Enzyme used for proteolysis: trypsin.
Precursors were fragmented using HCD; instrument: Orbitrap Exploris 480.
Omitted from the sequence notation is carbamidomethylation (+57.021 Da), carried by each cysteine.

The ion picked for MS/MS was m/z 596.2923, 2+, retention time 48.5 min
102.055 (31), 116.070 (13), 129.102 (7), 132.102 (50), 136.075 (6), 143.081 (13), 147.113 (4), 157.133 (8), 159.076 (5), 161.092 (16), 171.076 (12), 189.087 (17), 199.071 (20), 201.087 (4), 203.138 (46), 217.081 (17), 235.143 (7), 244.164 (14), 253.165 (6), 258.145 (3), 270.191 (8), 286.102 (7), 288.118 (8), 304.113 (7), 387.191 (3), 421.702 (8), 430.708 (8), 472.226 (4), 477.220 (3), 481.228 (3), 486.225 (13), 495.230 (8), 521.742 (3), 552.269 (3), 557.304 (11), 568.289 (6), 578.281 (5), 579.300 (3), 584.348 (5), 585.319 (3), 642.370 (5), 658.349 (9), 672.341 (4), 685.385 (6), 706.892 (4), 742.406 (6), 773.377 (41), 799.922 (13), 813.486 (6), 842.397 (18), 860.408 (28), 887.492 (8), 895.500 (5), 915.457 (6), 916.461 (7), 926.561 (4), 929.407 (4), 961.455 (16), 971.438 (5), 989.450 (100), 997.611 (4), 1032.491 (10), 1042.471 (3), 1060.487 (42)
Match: IRTGETDSEAL, fairly confident
Mods: none; Chemical formula: C48H82N14O21; Matched intensity: 68%; Bond coverage: 7 of 10; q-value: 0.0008; Observed mass: 1190.570 Da; Residues the ladder does not order: I1-R2, T3-E5
Matched peaks: 989.450 b9, 132.102 y1, 203.138 y2, 1060.487 b10, 773.377 b7, 102.055 E immonium, 860.408 b8, 199.071 internal TD-H2O, 842.397 b8-H2O, 217.081 internal TD, 961.455 a9, 486.225 b9-H2O^2, 557.304 b5, 1032.491 a10, 658.349 b6, 495.230 b9^2, 421.702 b8-H2O^2, 288.118 internal TGE, 270.191 b2, 430.708 b8^2, 253.165 b2-NH3, 159.076 internal TG, 971.438 b9-H2O, 201.087 internal EA, 521.742 b10-H2O^2, 387.191 b7^2, 1042.471 b10-H2O
Probable co-eluting peptide: STDAETNAALKTPATAPK/3 at m/z 596.31, with 147.113 y1, 189.087 b2, 244.164 y2, 304.113 b3, 685.385 y7, 813.486 y8, 926.561 y9